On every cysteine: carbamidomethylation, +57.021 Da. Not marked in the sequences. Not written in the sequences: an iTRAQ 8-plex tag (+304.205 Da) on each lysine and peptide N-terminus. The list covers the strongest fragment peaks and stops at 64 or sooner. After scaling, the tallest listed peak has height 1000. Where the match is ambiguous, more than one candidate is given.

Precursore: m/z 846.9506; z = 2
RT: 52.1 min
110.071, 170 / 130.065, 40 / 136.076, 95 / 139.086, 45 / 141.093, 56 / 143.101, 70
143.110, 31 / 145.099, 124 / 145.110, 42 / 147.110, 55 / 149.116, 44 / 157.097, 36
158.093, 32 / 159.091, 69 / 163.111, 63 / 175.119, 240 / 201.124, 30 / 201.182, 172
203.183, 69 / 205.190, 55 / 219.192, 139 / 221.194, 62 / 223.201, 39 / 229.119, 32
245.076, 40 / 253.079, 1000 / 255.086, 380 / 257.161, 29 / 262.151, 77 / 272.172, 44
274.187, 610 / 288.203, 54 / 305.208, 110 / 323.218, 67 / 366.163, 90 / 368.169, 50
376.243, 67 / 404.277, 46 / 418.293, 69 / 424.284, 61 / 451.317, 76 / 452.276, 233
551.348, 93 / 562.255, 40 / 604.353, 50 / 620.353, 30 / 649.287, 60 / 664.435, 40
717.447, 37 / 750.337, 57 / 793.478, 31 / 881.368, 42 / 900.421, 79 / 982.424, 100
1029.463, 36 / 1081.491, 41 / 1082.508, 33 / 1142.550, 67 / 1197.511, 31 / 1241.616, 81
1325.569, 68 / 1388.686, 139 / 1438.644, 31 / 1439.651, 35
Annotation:
ion	m/z
y1 +R	175.12
y2 +V	274.19
y8	900.42
y9 +E	1029.46
y10 +L	1142.55
y11 +V	1241.62
b1 +F	452.28
b2 +V	551.35
b3 +L	664.44
b4 +E	793.48
y1-NH3	158.09
y2-NH3	257.16
a1	424.28
imm(Y)	136.08
Proposed sequence: FVLEGSGYFDVR
Posterior probability: 99%
Formula: C72[13C]7H117N18[15N]O22; Error: +2.4 ppm; Cleavages seen: 6 of 11; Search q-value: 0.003; Taxon: Penaeus vannamei; Residues whose order the peaks leave open: G5-D10

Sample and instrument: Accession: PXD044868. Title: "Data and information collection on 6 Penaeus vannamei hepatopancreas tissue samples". The analysed material came from Penaeus vannamei. Sample details: material: hepatopancreas; treatment: white spot syndrome virus infection; time: 12 h post infection. Digested with trypsin. Data were collected on Q Exactive HF.